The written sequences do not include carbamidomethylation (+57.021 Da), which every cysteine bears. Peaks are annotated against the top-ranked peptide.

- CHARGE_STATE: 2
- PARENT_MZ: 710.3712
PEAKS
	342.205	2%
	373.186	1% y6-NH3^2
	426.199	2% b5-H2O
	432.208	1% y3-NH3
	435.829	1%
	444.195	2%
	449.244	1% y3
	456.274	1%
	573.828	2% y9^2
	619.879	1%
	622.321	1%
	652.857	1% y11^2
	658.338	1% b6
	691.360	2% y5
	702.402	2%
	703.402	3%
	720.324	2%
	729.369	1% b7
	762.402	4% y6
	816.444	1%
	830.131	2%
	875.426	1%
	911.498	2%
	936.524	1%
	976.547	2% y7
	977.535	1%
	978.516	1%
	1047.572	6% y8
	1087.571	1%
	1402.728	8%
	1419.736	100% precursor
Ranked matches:
1) DSAVAK(+86.04)ALEHHR, 0.90
PTMs: hydroxyisobutyrylation on K6; Formula: C60H98N20O20; Precursor error: +0.9 ppm; Source protein: MICOS complex subunit Mic60 (Immt, Q8CAQ8); Position in protein: 445-456; Organism: Mus musculus; Observed mass: 1418.728 Da; Specificity: one end was not made by the enzyme

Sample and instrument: This one is from Mus musculus. Sample details: material: kidney. Proteolysis was carried out with trypsin. Tandem mass spectra were obtained on timsTOF Pro. Processing: isotope clusters collapsed and converted to charge 1; other peaks left as measured.